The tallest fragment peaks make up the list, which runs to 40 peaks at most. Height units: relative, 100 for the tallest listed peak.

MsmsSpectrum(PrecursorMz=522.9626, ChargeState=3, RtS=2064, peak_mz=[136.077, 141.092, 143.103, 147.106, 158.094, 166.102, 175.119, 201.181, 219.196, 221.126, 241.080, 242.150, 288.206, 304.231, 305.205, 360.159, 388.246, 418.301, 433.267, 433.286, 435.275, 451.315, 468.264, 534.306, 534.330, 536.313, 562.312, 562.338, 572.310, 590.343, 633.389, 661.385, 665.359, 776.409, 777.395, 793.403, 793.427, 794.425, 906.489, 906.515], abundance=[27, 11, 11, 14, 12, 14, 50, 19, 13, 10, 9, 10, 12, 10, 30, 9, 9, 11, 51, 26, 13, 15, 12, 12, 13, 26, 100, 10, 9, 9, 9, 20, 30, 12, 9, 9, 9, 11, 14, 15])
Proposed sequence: [iTRAQ8plex]-QEVLQETFIR (confidence 99%)
Mods: an iTRAQ 8-plex tag on the N-terminus
Formula: C63[13C]7H115N18[15N]O21
Calculated mass: 1565.8720 Da
Source protein: RAVE complex protein Rav1 C-terminal domain-containing protein (DMXL2, A0ABI7ZRS9)
Position in protein: 2621-2630
Taxon: Felis catus
Order not fixed by the main ion series: none
Fragment annotation:
mz,ion
158.094,y(1)-17
175.119,y(1)
242.150,int LQ
288.206,y(2)
433.267,b(1)
435.275,y(3)
534.330,a(2)
536.313,y(4)
562.312,b(2)
633.389,a(3)
661.385,b(3)
665.359,y(5)
776.409,y(6)-17
793.427,y(6)
906.515,y(7)

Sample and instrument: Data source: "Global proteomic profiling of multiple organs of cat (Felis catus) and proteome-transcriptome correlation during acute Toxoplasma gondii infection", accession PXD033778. organism=Felis catus. Sample details: time: 7 days post-infection. The proteins were cleaved with trypsin. The instrument used was TripleTOF 5600.